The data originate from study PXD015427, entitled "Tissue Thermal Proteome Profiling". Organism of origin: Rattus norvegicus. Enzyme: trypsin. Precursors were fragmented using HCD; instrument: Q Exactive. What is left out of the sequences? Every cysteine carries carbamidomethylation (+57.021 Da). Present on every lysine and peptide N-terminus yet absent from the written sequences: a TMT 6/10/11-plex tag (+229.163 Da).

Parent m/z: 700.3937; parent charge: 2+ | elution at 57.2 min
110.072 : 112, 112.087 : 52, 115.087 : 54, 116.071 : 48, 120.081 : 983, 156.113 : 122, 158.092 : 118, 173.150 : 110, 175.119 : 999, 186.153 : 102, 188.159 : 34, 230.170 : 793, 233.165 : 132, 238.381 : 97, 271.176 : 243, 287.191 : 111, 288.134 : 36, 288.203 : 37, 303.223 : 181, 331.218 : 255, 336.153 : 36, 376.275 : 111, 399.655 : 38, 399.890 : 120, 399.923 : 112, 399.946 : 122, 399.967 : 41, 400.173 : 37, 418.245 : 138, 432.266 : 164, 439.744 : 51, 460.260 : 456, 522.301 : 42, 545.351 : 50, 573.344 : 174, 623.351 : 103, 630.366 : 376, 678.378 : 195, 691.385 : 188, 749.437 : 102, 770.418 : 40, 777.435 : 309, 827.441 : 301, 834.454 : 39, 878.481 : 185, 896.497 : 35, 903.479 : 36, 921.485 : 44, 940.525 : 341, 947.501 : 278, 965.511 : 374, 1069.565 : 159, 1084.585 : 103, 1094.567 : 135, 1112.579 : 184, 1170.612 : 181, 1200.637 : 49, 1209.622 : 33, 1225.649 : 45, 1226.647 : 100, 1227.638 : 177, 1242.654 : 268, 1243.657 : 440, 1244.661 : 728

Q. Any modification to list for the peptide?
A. No modification to report.

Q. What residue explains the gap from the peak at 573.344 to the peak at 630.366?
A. With a residue mass of 57.021, glycine (G) matches the gap of 57.022.

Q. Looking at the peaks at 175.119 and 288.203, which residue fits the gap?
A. The gap is 113.084, which matches leucine or isoleucine (L/I), residue mass 113.084.

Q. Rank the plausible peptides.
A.
1. TELGFTSFIR (99%)

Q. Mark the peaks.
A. [(112.087, "immonium R-NH3"), (120.081, "immonium F"), (158.092, "y1-NH3"), (175.119, "y1"), (230.170, "tag ion"), (271.176, "y2-NH3"), (288.203, "y2"), (303.223, "a1"), (331.218, "b1"), (336.153, "int. FTS"), (418.245, "y3-NH3"), (432.266, "a2"), (460.260, "b2"), (522.301, "y4"), (545.351, "a3"), (573.344, "b3"), (623.351, "y5"), (630.366, "b4"), (691.385, "parent-H2O²⁺"), (749.437, "a5"), (770.418, "y6"), (777.435, "b5"), (827.441, "y7"), (878.481, "b6"), (940.525, "y8"), (947.501, "b7-H2O"), (965.511, "b7"), (1069.565, "y9"), (1084.585, "a8"), (1094.567, "b8-H2O"), (1112.579, "b8")]